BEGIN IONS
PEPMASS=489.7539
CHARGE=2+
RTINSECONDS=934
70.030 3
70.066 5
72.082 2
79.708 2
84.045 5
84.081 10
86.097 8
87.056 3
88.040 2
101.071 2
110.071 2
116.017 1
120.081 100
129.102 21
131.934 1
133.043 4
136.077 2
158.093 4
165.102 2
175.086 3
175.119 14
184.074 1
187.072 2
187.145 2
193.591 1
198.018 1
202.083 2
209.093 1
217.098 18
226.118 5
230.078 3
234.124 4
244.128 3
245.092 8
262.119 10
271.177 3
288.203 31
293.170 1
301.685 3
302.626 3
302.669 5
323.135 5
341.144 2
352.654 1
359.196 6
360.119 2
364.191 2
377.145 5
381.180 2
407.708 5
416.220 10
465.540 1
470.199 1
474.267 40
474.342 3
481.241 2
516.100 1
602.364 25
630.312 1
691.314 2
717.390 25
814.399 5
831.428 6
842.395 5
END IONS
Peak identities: 175.119 y1 +R, 288.203 y2 +L, 474.267 y4 +GE, 602.364 y5 +K, 301.685 y5++, 717.390 y6 +D, 359.196 y6++, 831.428 y7 +N, 416.220 y7++, 262.119 b2 +FN, 377.145 b3 +D, 158.093 y1-NH3, 271.177 y2-NH3, 293.170 y5-NH3++, 814.399 y7-NH3, 407.708 y7-NH3++, 245.092 b2-NH3, 360.119 b3-NH3, 234.124 a2, 481.241 precursor-NH3++, 187.072 internal-GE, 202.083 internal-ND-CO, 230.078 internal-ND, 244.128 internal-DK, 84.045 immonium E-H2O, 84.081 immonium K-NH3, 86.097 immonium L/I, 87.056 immonium N, 88.040 immonium D, 120.081 immonium F
Candidate sequences:
1) FNDKGELR, confident
Modifications: none; Monoisotopic mass: 977.4930 Da; Precursor mass error: +0.2 ppm; Explained intensity: 75%; Backbone bonds with an ion: 6 of 7

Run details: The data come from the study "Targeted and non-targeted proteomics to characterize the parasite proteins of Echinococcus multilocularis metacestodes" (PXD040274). Biological source: Echinococcus multilocularis. Recorded for this sample: material: metacestode vesicle tissue; method: nanoLC C18, Q Exactive, data-dependent label-free. The digestion used trypsin. Fragmentation mode: HCD.